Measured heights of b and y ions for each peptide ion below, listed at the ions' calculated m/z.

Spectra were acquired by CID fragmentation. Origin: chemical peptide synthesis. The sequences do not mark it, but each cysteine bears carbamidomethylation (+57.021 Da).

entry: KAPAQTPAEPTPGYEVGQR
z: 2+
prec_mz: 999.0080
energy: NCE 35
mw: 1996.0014
mz: [297.19,360.20,368.23,459.27,496.29,588.31,597.34,700.84,751.37,765.43,808.39,815.40,850.92,894.47,899.44,905.45,934.96,991.52,1006.50,1092.57,1103.55,1232.59,1303.63,1400.68,1409.71,1501.73,1538.75,1629.79,1637.82,1700.82,1797.88]
i: [40,20,10,60,20,30,70,40,40,20,20,10,10,220,729,290,280,10,20,70,899,90,60,999,20,190,50,30,20,20,20]
annotation: ["b(3)","y(3)","b(4)","y(4)","b(5)","y(5)","b(6)","y(13)²⁺","y(6)","b(8)","y(7)","y(15)²⁺","y(16)²⁺","b(9)","y(17)²⁺","y(8)","y(18)²⁺","b(10)","y(9)","b(11)","y(10)","y(11)","y(12)","y(13)","b(14)","y(14)","b(15)","y(15)","b(16)","y(16)","y(17)"]

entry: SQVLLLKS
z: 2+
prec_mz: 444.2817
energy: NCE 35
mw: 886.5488
mz: [216.10,234.14,315.17,347.23,391.76,400.77,428.25,460.31,541.33,573.40,654.42,672.47,782.51]
i: [549,270,290,170,999,60,210,170,270,470,909,749,210]
annotation: ["b(2)","y(2)","b(3)","y(3)","b(7)²⁺","y(7)²⁺","b(4)","y(4)","b(5)","y(5)","b(6)","y(6)","b(7)"]

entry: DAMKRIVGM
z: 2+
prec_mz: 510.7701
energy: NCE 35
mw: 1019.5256
mz: [150.06,187.07,207.08,301.66,306.15,318.11,352.22,358.20,407.73,417.74,419.23,436.24,453.26,575.33,602.31,703.43,715.39,814.46,834.47,871.48]
i: [20,60,70,10,30,30,100,30,190,450,20,70,999,270,60,320,100,80,100,30]
annotation: ["y(1)","b(2)","y(2)","b(5)²⁺","y(3)","b(3)","y(6)²⁺","b(6)²⁺","b(7)²⁺","y(7)²⁺","y(4)","b(8)²⁺","y(8)²⁺","y(5)","b(5)","y(6)","b(6)","b(7)","y(7)","b(8)"]

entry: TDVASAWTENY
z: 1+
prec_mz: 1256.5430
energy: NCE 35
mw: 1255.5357
mz: [387.19,425.17,474.22,526.21,545.26,712.29,731.34,783.33,832.38,870.36,941.40,961.43,1040.47,1075.47]
i: [23,34,45,102,238,999,999,284,601,272,250,919,397,897]
annotation: ["b(4)","y(3)","b(5)","y(4)","b(6)","y(5)","b(7)","y(6)","b(8)","y(7)","y(8)","b(9)","y(9)","b(10)"]

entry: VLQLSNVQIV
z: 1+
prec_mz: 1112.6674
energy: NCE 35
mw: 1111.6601
mz: [454.30,541.33,655.38,659.37,754.45,772.46,882.50,900.51,995.59]
i: [20,20,60,20,390,30,260,20,999]
annotation: ["b(4)","b(5)","b(6)","y(6)","b(7)","y(7)","b(8)","y(8)","b(9)"]

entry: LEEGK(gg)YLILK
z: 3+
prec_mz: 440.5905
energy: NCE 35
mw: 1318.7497
mz: [147.11,187.14,243.13,243.69,260.20,325.22,336.17,372.18,373.28,417.70,429.20,446.29,474.80,486.36,530.79,539.32,587.33,603.84,649.43,671.34,834.40,947.48,948.59,1060.57]
i: [70,10,360,50,210,80,150,70,400,130,130,50,320,290,999,320,30,759,330,60,40,40,30,20]
annotation: ["y(1)","y(3)²⁺","b(2)","y(4)²⁺","y(2)","y(5)²⁺","b(5)²⁺","b(3)","y(3)","b(6)²⁺","b(4)","y(6)²⁺","y(7)²⁺","y(4)","b(8)²⁺","y(8)²⁺","b(9)²⁺","y(9)²⁺","y(5)","b(5)","b(6)","b(7)","y(7)","b(8)"]

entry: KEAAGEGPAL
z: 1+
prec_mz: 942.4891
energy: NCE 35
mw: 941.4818
mz: [300.19,329.18,357.21,400.22,457.24,486.26,543.28,586.28,614.31,643.30,685.35,740.36,811.39,814.39]
i: [90,70,90,50,90,20,240,999,180,450,100,60,669,70]
annotation: ["y(3)","b(3)","y(4)","b(4)","b(5)","y(5)","y(6)","b(6)","y(7)","b(7)","y(8)","b(8)","b(9)","y(9)"]

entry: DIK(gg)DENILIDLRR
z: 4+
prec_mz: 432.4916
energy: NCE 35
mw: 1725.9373
mz: [222.66,229.12,236.13,300.20,336.71,338.21,358.17,393.25,415.19,419.57,449.80,471.73,500.28,506.82,528.27,537.98,571.34,584.81,628.85,642.33,829.37]
i: [160,80,10,10,80,10,20,519,30,20,120,90,999,70,20,20,10,10,30,30,20]
annotation: ["y(3)²⁺","b(2)","b(3)²⁺","y(7)³⁺","y(5)²⁺","y(8)³⁺","b(5)²⁺","y(6)²⁺","b(6)²⁺","y(10)³⁺","y(7)²⁺","b(7)²⁺","y(11)³⁺","y(8)²⁺","b(8)²⁺","y(12)³⁺","y(9)²⁺","b(9)²⁺","y(10)²⁺","b(10)²⁺","b(6)"]

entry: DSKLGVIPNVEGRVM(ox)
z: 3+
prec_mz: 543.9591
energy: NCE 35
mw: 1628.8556
mz: [353.68,357.21,459.23,462.76,478.24,512.30,515.77,576.82,593.82,600.34,607.29,650.36,683.38,706.36,713.42,714.41,732.91,820.40,917.45,924.51]
i: [30,10,999,20,120,210,120,50,10,110,180,30,30,40,410,170,50,10,20,30]
annotation: ["y(6)²⁺","b(7)²⁺","y(8)²⁺","b(9)²⁺","y(4)","b(10)²⁺","y(9)²⁺","b(11)²⁺","y(11)²⁺","b(6)","y(5)","y(12)²⁺","b(13)²⁺","y(6)","b(7)","y(13)²⁺","b(14)²⁺","y(7)","y(8)","b(9)"]

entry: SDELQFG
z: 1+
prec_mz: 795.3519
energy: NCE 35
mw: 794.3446
mz: [332.11,351.17,445.19,464.25,573.25,593.29,720.32]
i: [80,80,230,30,519,20,999]
annotation: ["b(3)","y(3)","b(4)","y(4)","b(5)","y(5)","b(6)"]

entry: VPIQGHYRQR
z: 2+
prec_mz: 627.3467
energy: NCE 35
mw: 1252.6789
mz: [197.13,303.18,310.21,380.20,398.21,408.71,438.27,459.28,472.74,476.26,495.29,529.29,540.29,577.81,622.34,632.35,759.40,795.41,816.42,944.48,951.52,1057.56,1079.57]
i: [111,488,155,133,89,178,400,89,444,89,111,466,178,999,111,155,178,178,422,178,533,111,755]
annotation: ["b(2)","y(2)","b(3)","y(5)²⁺","b(7)²⁺","y(6)²⁺","b(4)","y(3)","y(7)²⁺","b(8)²⁺","b(5)","y(8)²⁺","b(9)²⁺","y(9)²⁺","y(4)","b(6)","y(5)","b(7)","y(6)","y(7)","b(8)","y(8)","b(9)"]

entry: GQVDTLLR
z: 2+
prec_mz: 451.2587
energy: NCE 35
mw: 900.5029
mz: [175.12,186.09,285.16,288.20,358.72,400.18,401.29,422.75,501.23,502.33,614.31,617.36,716.43,727.40]
i: [60,509,250,80,10,50,60,30,40,100,50,739,999,60]
annotation: ["y(1)","b(2)","b(3)","y(2)","y(6)²⁺","b(4)","y(3)","y(7)²⁺","b(5)","y(4)","b(6)","y(5)","y(6)","b(7)"]

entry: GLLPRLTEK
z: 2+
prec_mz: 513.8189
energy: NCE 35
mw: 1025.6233
mz: [147.11,171.11,276.16,284.20,372.22,377.20,428.77,485.31,490.29,537.35,646.39,650.43,743.44,751.48,856.53,880.53]
i: [10,60,20,50,320,20,529,40,30,20,20,30,999,110,130,350]
annotation: ["y(1)","b(2)","y(2)","b(3)","y(6)²⁺","y(3)","y(7)²⁺","y(8)²⁺","y(4)","b(5)","y(5)","b(6)","y(6)","b(7)","y(7)","b(8)"]